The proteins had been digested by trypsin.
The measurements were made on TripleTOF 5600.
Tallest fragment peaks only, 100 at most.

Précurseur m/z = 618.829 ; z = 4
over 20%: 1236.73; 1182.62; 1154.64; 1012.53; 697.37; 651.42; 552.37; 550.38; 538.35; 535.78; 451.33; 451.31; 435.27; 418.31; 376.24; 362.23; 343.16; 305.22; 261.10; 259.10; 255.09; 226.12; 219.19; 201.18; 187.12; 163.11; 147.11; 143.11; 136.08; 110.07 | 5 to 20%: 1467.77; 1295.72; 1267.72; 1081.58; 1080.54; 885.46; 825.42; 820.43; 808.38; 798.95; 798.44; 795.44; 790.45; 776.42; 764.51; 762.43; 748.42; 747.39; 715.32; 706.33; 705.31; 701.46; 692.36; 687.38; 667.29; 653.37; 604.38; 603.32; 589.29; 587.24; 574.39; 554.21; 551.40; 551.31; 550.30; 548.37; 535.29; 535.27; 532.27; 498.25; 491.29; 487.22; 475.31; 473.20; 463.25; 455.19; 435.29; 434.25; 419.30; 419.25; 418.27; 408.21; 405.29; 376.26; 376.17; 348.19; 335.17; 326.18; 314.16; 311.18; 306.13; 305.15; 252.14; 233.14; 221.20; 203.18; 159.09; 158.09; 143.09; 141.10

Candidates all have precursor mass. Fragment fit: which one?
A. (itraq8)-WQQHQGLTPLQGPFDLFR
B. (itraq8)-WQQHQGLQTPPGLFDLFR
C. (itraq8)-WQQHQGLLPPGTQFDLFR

C
Ion types: b and y; matched: 7 for A, 7 for B and 11 for C.

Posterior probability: 99%
Identified fragments: 1182.62: b7, 697.37: y5, 1012.53: b5, 110.07: immonium H, 435.27: y3, 1080.54: y9, 535.27: b6^2, 491.29: b1, 825.42: y6, 159.09: immonium W, 158.09: y1-NH3, 550.30: y4, 498.25: b5-NH3^2, 1295.72: b8, 808.38: y6-NH3, 589.29: y10^2, 747.39: b3, 1267.72: a8, 532.27: y9-NH3^2, 305.15: y2-NH3